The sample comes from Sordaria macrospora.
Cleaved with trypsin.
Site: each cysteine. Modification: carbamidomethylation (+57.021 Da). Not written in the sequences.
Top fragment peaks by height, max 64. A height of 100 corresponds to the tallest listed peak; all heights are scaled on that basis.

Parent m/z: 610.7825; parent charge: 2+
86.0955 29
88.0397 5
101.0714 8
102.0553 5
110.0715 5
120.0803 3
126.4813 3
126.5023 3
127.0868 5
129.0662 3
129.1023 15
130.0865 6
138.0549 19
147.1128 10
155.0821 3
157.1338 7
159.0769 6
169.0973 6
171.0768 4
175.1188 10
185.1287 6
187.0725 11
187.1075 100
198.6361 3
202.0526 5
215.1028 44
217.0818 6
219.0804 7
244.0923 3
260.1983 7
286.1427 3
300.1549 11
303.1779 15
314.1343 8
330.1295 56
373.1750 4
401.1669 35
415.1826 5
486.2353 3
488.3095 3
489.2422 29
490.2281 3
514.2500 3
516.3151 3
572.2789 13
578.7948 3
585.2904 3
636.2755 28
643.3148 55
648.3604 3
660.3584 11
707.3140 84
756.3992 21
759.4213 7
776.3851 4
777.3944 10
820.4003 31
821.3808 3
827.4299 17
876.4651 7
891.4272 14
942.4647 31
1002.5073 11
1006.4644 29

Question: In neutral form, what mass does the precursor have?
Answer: The m/z less the proton mass (1.00728), all multiplied by 2, is 1219.550 Da.

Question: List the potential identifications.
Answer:
- DVN[Deamidated]ALAM[Oxidation]GEQR (0.99)

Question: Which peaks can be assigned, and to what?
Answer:
- y1, 175.12
- y2, 303.18
- y4, 489.24
- y5, 636.28
- y6, 707.31
- y7, 820.40
- y8, 891.43
- y9, 1006.46
- b2, 215.10
- b3, 330.13
- b4, 401.17
- b5, 514.25
- b6, 585.29
- y5-CH4SO, 572.28
- y6-CH4SO, 643.31
- y7-CH4SO, 756.40
- y9-CH4SO, 942.46
- a1, 88.04
- a2, 187.11
- a4, 373.18
- int. AL-CO, 157.13
- int. N[Deamidated]A-CO, 159.08
- int. AL, 185.13
- int. N[Deamidated]A, 187.07
- int. AM[Oxidation], 219.08
- int. N[Deamidated]AL, 300.15
- immonium L/I, 86.10
- immonium Q, 101.07
- immonium E, 102.06